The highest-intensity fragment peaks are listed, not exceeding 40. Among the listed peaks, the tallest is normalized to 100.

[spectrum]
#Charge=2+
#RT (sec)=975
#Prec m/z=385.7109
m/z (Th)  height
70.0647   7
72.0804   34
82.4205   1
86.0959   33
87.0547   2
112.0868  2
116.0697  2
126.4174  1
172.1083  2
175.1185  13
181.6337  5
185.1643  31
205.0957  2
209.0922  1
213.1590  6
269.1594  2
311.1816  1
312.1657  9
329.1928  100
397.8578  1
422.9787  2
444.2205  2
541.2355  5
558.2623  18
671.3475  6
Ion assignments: y(1) at 175.1185, y(3) at 329.1928, y(4) at 444.2205, y(5) at 558.2623, y(6) at 671.3475, b(2) at 213.1590, y(3)-H2O at 311.1816, y(3)-NH3 at 312.1657, y(5)-NH3 at 541.2355, a(2) at 185.1643, Imm-P at 70.0647, Imm-V at 72.0804, Imm-L/I at 86.0959, Imm-N at 87.0547, Imm-R-NH3 at 112.0868
Proposed sequence: VLNDPGR
Certainty: near certain, 99%
PTMs: none; Calculated mass: 769.4083 Da; Precursor mass error: -1.3 ppm; Intensity explained: 93%; Bonds covered: 5 of 6; Measured neutral mass: 769.407 Da; Termini: one end was not made by the enzyme

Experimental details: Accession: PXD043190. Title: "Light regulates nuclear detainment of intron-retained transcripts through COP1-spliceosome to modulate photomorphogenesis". Species: Arabidopsis thaliana. Sample details: genotype: DCS1 overexpression (YFP tag); treatment: immunoprecipitation bait DCS1 (YFP tag). Peptides were generated by digestion with trypsin. Note that the data were acquired on Orbitrap Fusion with HCD fragmentation.